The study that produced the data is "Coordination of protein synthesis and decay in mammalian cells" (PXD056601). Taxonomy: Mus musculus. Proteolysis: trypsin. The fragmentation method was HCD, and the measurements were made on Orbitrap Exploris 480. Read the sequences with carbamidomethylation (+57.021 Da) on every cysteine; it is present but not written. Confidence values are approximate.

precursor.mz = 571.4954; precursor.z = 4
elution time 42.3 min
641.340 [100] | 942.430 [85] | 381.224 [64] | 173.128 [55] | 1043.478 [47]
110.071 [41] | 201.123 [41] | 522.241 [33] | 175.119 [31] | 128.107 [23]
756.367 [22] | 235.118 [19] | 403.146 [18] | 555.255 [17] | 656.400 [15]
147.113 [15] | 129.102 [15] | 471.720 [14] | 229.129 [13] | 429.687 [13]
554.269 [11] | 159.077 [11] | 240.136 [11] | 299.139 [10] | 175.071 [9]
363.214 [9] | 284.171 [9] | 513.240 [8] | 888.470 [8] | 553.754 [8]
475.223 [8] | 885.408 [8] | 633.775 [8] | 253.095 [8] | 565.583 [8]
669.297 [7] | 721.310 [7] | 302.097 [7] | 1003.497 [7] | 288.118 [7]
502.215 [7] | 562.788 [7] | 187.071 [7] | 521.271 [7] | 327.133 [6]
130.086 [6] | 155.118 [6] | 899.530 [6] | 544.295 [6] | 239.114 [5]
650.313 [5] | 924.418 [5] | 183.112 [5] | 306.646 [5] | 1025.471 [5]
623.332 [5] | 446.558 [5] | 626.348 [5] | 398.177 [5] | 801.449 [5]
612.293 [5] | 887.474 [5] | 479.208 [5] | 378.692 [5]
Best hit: DSSTMSHTVACGGGGDHSHQVR (good)
PTMs: only the fixed ones | Monoisotopic mass: 2281.9553 Da | Precursor error: -1.2 ppm | Explained intensity: 12% | Bond coverage: 6 of 21 | From protein: Protein kinase C iota type (Prkci, Q62074) | Position in protein: 6-27 | Organism: Mus musculus | Precursor neutral mass: 2281.952 Da | Order taken from the database: D1-H7, T8-V9, G12-H17, S18-V21
Fragment assignments: 110.07 is Imm-H, 175.07 is a2, 175.12 is y1, 513.24 is y15³⁺, 553.75 is y11²⁺, 626.35 is y5, 633.78 is y12²⁺, 669.30 is y13²⁺
Probably co-isolated: VTGEDPYPHK (2+), giving 147.11 is y1, 201.12 is b2, 284.17 is y2, 381.22 is y3, 502.22 is b5, 544.30 is y4, 641.34 is y5, 756.37 is y6, 942.43 is y8, 1043.48 is y9